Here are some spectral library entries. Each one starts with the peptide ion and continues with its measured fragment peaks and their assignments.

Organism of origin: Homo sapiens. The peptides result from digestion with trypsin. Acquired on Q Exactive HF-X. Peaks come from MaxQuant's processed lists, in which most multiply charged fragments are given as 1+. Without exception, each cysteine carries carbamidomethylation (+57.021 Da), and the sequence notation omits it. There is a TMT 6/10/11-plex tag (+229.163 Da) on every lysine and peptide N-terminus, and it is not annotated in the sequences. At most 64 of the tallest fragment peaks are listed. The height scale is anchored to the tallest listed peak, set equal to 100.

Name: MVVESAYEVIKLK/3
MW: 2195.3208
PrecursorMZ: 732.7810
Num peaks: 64
101.071 3
102.055 6 imm(E)
110.072 16
120.081 16
136.076 18 imm(Y)
155.082 3
155.126 4
156.102 4
156.124 4
159.092 3
173.150 8
175.119 11
175.157 3
176.160 5
186.154 5
188.160 7
229.167 4
230.171 100 intact tag
248.182 8
313.245 5
330.271 3
333.217 10 a1
361.212 23 b1
376.277 26 y1
386.261 4
432.290 9
460.280 19 b2
471.351 3 y2-H2O
489.361 14 y2
559.349 11 b3
688.392 10 b4
715.489 4
735.404 4
775.423 7 b5
789.490 4
800.578 4
828.572 5
846.460 9 b6
846.620 12 y3
959.705 12 y4
1009.525 5 b7
1055.702 5
1058.773 9 y5
1091.662 5
1138.569 9 b8
1237.636 5 b9
1307.699 13
1310.706 8
1317.756 11
1324.736 5
1350.884 4 y7
1400.808 6
1441.849 3
1455.778 3
1464.824 42
1508.950 6 y9
1637.993 5 y10
1655.896 3
1707.982 6 b11
1737.062 5 y11
1836.129 4 y12
1882.078 3
1967.171 3
2039.209 40
Match confidence: very high, 99%

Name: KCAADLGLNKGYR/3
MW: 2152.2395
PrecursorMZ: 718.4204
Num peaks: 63
102.055 1
110.072 1
112.087 1 imm(R-NH3)
136.076 1 imm(Y)
155.126 2
156.124 2
158.093 1 y1-NH3
158.130 1
158.137 2
173.150 2
175.119 9 y1
176.160 2
186.154 1
188.160 1
230.171 17 intact tag
395.205 1 y3
559.434 2 a1
587.430 3 b1
747.461 1 b2
752.463 1 y4
790.503 2 a3
818.498 3 b3
848.439 1
850.440 1
861.541 2 a4
866.508 2 y5
889.535 2 b4
990.059 2
990.560 11
992.061 3
995.582 2
1004.563 30 b5
1036.614 4 y7
1117.646 2 b6
1132.676 3 y8-NH3
1149.698 36 y8
1174.670 4 b7
1264.723 1 y9
1281.586 1
1406.801 1 y11
1436.703 6
1436.906 2
1566.830 3 y12
1760.059 1
1816.079 2 b11
1821.981 1
1826.988 1
1839.007 6
1843.018 3
1843.033 2
1846.017 2
1925.094 4
1938.097 2
1952.151 3
1963.089 2
1980.136 1
1997.132 45
2000.138 21
2094.224 4
2112.238 1
2119.211 1
2136.230 16
2154.257 100
Match confidence: very high, 99%

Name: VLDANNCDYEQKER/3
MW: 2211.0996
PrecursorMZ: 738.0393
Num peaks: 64
101.071 5 imm(Q)
102.055 5 imm(E)
110.072 23
112.087 6 imm(R-NH3)
115.087 4
120.081 4
133.043 4 imm(C(cam))
136.076 15 imm(Y)
155.127 4
156.124 4
158.093 5 y1-NH3
158.137 4
173.150 7
174.067 3
175.120 29 y1
175.157 4
176.160 5
184.098 5
186.154 6
188.160 6
213.088 3
226.119 4
229.119 3
229.168 3
230.171 100 intact tag
248.182 5
255.146 3
272.173 10
301.245 14 a1
313.245 3
317.203 3
329.240 19 b1
376.277 13
442.324 7 b2
447.314 5
486.306 6
531.263 8
557.352 25 b3
628.389 6 b4
687.326 5
699.353 5
710.413 5
742.432 6 b5
789.481 6 y4
840.528 33
856.477 4 b6
872.471 5
927.471 3
967.637 14
1081.588 23 y6
1131.535 5 b8
1229.727 3
1320.656 6
1356.646 3 y8
1375.758 6
1475.764 29
1609.935 4
1655.770 9 y11
1680.971 12
1682.979 27
1839.101 48
1884.883 4
2055.993 8
2057.992 4
Match confidence: very high, 99%

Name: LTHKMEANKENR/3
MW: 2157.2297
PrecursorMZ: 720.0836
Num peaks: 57
112.087 2 imm(R-NH3)
155.126 5
156.124 5
158.130 2
158.137 4
173.150 3
175.119 7 y1
175.157 1
176.160 2
186.153 1
188.160 1
215.132 1
230.171 23 intact tag
272.136 2 y2-NH3
289.163 8 y2
315.260 4 a1
343.255 7 b1
444.303 4 b2
581.361 2 b3
938.621 4 b4
960.545 5 y6
1069.662 2 b5
1089.586 1 y7
1198.706 4 b6
1220.628 3 y8
1557.828 1
1578.891 4
1659.873 2
1715.953 6
1772.963 2
1798.978 2 y11-NH3
1816.998 8
1826.969 2
1830.001 2
1832.981 1
1844.993 4
1845.016 4
1848.004 4
1850.008 2
1851.006 2
1871.088 3
1925.068 1
1930.082 6
1941.083 3
1944.090 3
1959.104 2
1967.078 3
1970.080 2
1984.098 9
1986.103 14
2001.118 21
2003.124 50
2099.211 8
2115.220 5
2125.193 2
2141.219 23
2159.246 100
Match confidence: very high, 99%